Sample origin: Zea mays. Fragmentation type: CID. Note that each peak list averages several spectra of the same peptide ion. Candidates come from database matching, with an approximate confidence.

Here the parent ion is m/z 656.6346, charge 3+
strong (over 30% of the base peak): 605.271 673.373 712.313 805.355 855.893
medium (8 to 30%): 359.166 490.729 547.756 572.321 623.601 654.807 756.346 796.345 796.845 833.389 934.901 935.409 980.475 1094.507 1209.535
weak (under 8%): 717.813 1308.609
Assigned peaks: 572.32 -> y4, 673.37 -> y5, 833.39 -> y6, 980.48 -> y7, 490.73 -> y7++, 1094.51 -> y9, 547.76 -> y9++, 1209.54 -> y10, 605.27 -> y10++, 1308.61 -> y11, 654.81 -> y11++, 712.31 -> y12++, 805.36 -> y13++, 934.90 -> y15++, 623.60 -> y15+++, 359.17 -> b3, 796.35 -> y13-H2O++, 796.85 -> y13-NH3++, 935.41 -> y15++ 13C
Likeliest peptide: VC(+57.02)VWDVDGGFC(+57.02)THFLR, confident, 99%
Modified residues: carbamidomethylation on C2 and carbamidomethylation on C11; Molecular formula: C88H126N24O24S2; Theoretical neutral mass: 1966.8818 Da; Bonds covered: 10 of 15; Residues whose order the peaks leave open: C2-V3, H13-R16